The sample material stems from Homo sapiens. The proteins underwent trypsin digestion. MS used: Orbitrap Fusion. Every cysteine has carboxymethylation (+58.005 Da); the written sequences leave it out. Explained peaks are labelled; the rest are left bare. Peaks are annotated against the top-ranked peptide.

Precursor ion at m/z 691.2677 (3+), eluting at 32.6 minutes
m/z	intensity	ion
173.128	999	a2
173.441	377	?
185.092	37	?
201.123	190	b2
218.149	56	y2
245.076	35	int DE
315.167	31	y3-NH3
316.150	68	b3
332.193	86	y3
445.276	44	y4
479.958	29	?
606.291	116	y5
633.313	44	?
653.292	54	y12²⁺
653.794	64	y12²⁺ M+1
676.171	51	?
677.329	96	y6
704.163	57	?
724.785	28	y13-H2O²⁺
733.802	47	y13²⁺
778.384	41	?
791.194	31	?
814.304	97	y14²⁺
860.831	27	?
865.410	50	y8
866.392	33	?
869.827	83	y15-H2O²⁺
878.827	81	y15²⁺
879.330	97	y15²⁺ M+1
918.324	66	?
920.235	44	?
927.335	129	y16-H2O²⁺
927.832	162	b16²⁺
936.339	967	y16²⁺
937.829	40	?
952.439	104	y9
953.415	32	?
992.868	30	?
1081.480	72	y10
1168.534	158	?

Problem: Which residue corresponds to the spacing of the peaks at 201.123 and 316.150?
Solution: The step is 115.027; aspartate (D) has residue mass 115.027 and matches it.

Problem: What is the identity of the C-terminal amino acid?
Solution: That is lysine (K).

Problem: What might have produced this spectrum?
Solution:
  SLDECCHSESSTACLNAK, 0.99

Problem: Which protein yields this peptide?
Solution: Vitamin D-binding protein (GC, Q3MHN5, Bos taurus), residues 370 to 387.